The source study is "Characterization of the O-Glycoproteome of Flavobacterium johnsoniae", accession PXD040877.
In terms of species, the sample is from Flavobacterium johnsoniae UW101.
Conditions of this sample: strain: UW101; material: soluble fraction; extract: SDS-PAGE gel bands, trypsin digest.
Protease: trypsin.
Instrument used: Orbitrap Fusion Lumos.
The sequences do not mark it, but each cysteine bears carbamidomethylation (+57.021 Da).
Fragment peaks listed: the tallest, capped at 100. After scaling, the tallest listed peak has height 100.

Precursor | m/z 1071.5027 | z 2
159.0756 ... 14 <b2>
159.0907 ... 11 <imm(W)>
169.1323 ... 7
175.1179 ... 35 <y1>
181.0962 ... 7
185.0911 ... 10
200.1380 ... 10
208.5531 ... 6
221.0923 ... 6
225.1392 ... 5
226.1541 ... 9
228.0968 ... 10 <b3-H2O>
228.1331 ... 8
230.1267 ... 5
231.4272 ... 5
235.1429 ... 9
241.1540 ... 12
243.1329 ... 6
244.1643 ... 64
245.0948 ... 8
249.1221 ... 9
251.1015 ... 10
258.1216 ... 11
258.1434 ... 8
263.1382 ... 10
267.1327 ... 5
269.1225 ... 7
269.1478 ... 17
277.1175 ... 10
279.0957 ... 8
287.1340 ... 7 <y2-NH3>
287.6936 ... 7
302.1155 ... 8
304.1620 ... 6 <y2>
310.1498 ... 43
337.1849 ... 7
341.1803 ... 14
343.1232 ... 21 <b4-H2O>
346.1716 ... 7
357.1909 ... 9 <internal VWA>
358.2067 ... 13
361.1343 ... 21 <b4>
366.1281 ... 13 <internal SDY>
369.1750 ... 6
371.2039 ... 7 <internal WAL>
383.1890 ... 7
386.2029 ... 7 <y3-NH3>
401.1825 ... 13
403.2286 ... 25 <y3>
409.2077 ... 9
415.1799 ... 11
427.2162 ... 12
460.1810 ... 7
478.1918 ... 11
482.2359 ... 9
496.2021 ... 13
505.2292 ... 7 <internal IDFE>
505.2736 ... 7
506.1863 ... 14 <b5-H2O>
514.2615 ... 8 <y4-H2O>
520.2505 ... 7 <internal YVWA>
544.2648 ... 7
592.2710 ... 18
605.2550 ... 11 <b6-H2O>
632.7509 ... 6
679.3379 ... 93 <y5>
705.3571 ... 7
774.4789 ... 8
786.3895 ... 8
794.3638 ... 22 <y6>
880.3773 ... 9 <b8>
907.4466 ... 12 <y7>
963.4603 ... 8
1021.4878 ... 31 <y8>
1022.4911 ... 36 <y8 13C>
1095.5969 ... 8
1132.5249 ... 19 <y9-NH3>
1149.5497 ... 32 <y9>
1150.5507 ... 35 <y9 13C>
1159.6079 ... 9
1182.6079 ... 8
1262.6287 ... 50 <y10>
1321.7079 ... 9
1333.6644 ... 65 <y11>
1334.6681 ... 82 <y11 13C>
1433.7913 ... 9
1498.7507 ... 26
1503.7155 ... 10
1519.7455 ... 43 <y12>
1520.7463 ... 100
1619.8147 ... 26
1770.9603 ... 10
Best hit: GTSDYVWALQNIDFEVER
Est. probability: 99%
Modified residues: none
Chemical formula: C96H140N24O32
Precursor mass error: -7.3 ppm
Matched intensity: 50%
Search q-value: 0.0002
Species: Flavobacterium johnsoniae
Neutral mass: 2140.991 Da